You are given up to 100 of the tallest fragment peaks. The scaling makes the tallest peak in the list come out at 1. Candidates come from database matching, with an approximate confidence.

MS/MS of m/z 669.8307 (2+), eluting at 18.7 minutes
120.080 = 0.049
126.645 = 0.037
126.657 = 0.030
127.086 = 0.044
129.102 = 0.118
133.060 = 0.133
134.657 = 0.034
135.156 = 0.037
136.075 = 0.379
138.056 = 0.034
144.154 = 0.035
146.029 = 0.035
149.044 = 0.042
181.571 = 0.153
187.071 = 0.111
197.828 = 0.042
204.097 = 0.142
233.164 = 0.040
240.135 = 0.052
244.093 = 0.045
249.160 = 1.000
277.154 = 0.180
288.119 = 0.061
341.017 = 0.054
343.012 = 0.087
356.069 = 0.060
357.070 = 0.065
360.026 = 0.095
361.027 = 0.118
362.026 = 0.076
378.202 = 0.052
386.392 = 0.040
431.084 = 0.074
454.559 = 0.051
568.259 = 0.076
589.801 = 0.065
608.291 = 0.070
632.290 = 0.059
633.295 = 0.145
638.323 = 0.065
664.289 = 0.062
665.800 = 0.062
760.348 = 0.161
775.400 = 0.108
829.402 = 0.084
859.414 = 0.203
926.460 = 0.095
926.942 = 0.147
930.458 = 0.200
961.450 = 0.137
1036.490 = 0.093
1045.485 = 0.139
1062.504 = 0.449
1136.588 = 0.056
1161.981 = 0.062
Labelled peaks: 133.06 = y1, 136.08 = imm(Y), 187.07 = y2-17, 204.10 = y2, 249.16 = a2, 277.15 = b2, 288.12 = int TGE, 378.20 = b3, 775.40 = y7, 961.45 = y9, 1036.49 = b9, 1045.49 = y10-17, 1062.50 = y10
Sequence: YITGESKEQVAN - 80%; YITGETKDQVAN - 10%
Measured neutral mass: 1337.647 Da

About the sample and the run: Sampled organism(s): Homo sapiens. Cleaved with chymotrypsin. For these measurements the instrument was Orbitrap Eclipse and fragmentation was done by HCD.